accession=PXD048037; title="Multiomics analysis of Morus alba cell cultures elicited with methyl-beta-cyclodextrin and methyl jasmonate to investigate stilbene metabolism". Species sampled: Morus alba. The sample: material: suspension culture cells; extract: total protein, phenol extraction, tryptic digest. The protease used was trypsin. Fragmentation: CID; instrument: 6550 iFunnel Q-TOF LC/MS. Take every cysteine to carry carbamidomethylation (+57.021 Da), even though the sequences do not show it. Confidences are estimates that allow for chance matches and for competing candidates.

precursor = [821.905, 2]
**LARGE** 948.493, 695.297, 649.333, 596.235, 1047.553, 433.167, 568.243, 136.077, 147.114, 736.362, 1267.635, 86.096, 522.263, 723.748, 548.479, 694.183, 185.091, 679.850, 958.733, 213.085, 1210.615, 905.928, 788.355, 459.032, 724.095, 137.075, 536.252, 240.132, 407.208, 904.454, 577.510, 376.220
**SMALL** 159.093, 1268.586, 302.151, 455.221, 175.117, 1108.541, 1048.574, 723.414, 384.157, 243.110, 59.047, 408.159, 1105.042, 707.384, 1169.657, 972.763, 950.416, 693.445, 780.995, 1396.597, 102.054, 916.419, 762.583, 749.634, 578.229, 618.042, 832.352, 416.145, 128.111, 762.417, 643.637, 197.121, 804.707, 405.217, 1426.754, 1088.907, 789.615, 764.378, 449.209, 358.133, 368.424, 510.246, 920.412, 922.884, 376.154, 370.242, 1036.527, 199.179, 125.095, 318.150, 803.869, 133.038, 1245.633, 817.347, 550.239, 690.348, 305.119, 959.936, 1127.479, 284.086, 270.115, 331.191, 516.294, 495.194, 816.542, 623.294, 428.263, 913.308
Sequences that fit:
#1 DPYGYVWLICSAAK | firm, 99%
Mods: only the fixed ones
Theoretical neutral mass: 1641.7861 Da
Share of listed intensity explained: 35%
Neutral mass: 1641.795 Da
Order not fixed by the main ion series: S11-A13
Interpreted peaks:
  86.096 immonium L/I
  136.077 immonium Y
  147.114 y_1
  159.093 immonium W
  185.091 a_2
  213.085 b_2
  358.133 b_3-18
  376.154 b_3
  376.220 y_4
  384.157 YGY internal
  433.167 b_4
  536.252 y_5
  578.229 b_5-18
  596.235 b_5
  649.333 y_6
  695.297 b_6
  762.417 y_7
  764.378 y_13^2
  948.493 y_8
  1047.553 y_9
  1210.615 y_10
  1267.635 y_11